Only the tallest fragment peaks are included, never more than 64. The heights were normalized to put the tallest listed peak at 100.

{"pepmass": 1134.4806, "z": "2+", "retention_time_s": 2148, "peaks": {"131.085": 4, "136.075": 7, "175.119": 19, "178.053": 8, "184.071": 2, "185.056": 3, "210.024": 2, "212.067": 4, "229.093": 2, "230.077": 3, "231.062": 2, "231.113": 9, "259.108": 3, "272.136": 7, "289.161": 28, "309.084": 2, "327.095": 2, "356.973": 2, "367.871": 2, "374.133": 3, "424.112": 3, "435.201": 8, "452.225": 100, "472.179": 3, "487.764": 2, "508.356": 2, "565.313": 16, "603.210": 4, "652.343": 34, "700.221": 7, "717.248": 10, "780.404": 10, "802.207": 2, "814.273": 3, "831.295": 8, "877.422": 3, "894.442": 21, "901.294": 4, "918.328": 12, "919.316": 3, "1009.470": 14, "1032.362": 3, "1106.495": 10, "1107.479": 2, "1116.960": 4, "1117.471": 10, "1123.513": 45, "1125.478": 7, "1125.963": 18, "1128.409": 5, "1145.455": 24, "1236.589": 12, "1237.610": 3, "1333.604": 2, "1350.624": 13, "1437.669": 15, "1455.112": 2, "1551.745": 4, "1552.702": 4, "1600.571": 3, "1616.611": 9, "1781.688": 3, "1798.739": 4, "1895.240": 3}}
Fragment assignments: 452.23 y3, 1123.51 y9, 652.34 y5, 289.16 y2, 1145.46 b10, 894.44 y7, 175.12 y1, 1125.96 p-NH3^2, 565.31 y4, 1437.67 y12, 1009.47 y8, 1350.62 y11, 1236.59 y10, 918.33 b8, 717.25 b6, 780.40 y6, 1106.50 y9-NH3, 231.11 a2, 1616.61 b14, 831.30 b7, 435.20 y3-NH3, 1125.48 p-H2O^2, 272.14 y2-NH3, 700.22 b6-NH3, 136.08 imm. Y, 1128.41 b10-NH3, 1798.74 b16-H2O, 901.29 b8-NH3, 603.21 b5, 1551.75 y13, 877.42 y7-NH3, 230.08 internal DN, 259.11 b2, 1032.36 b9, 814.27 b7-NH3, 472.18 internal NDNQ, 374.13 b3, 1333.60 y11-NH3, 231.06 internal DD, 229.09 internal NN
Suggested sequence: (pyro)-QFDDNNNSNINDNQSIYNR
Conf.: high, 99%
Next best: none in contention
Calculated monoisotopic mass: 2266.9475 Da; Precursor error: -0.4 ppm; Cleavages seen: 16 of 18; Protein: Nuclear pore complex protein DDB_G0274915 (DDB_G0274915, Q555D2); Taxon: Dictyostelium discoideum

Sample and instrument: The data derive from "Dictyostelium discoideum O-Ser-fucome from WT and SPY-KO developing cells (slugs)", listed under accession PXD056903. Sample: Dictyostelium discoideum. Sample conditions: strain: AX3; genotype: wild type; treatment: immunoprecipitation with anti-O-Ser-fucose antibody; extract: anti-FOS immunoprecipitate. The protease used was trypsin. Instrument = Q Exactive Plus; fragmentation = HCD.